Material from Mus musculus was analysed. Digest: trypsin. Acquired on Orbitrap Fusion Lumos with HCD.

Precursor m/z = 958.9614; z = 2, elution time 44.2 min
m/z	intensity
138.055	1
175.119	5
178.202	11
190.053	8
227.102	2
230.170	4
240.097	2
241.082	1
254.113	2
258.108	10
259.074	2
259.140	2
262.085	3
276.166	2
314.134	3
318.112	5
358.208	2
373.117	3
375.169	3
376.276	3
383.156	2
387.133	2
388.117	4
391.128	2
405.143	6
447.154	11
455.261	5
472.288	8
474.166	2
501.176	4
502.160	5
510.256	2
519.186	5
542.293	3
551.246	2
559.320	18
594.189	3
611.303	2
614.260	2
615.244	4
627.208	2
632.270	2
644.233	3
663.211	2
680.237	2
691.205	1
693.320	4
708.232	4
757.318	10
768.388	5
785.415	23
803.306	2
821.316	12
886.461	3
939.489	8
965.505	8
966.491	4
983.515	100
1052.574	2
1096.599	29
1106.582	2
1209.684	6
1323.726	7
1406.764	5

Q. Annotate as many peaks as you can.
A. 175.119 [y1 +R] | 276.166 [y2 +T] | 472.288 [y4 +PV] | 559.320 [y5 +S] | 785.415 [y7 +PE] | 886.461 [y8 +T] | 983.515 [y9 +P] | 1096.599 [y10 +L] | 1209.684 [y11 +L] | 1323.726 [y12 +N] | 190.053 [b1 +[Acetyl]-M[Oxidation]] | 318.112 [b2 +Q] | 447.154 [b3 +E] | 594.189 [b4 +M[Oxidation]] | 708.232 [b5 +N] | 821.316 [b6 +L] | 259.140 [y2-NH3] | 358.208 [y3-NH3] | 455.261 [y4-NH3] | 542.293 [y5-NH3] | 768.388 [y7-NH3] | 965.505 [y9-H2O] | 966.491 [y9-NH3] | 1406.764 [y13-CH4SO] | 254.113 [b2-CH4SO] | 383.156 [b3-CH4SO] | 644.233 [b5-CH4SO] | 691.205 [b5-NH3] | 757.318 [b6-CH4SO] | 803.306 [b6-H2O] | 680.237 [a5] | 227.102 [internal-PE] | 240.097 [internal-QE-H2O] | 258.108 [internal-QE] | 262.085 [internal-M[Oxidation]N] | 314.134 [internal-PES] | 373.117 [internal-EM[Oxidation]N-H2O] | 375.169 [internal-M[Oxidation]NL] | 387.133 [internal-QEM[Oxidation]-H2O] | 391.128 [internal-EM[Oxidation]N] | 405.143 [internal-QEM[Oxidation]] | 510.256 [internal-PESPV] | 519.186 [internal-QEM[Oxidation]N] | 611.303 [internal-PESPVT]

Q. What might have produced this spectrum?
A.
1. [Acetyl]-M[Oxidation]QEM[Oxidation]NLLPTPESPVTR [0.99]

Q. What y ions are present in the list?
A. y1, y2, y4, y5, y7, y8, y9, y10, y11 and y12.

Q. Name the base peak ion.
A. Identity of m/z 983.515: y9 - the last 9 residues (PTPESPVTR), charge 1+.

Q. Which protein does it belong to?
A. 26S proteasome regulatory subunit 6A (Psmc3, O88685), residues 1 to 16.

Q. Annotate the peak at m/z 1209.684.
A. The signal at m/z 1209.684 is annotated y11: the last 11 residues (LLPTPESPVTR), charge 1+.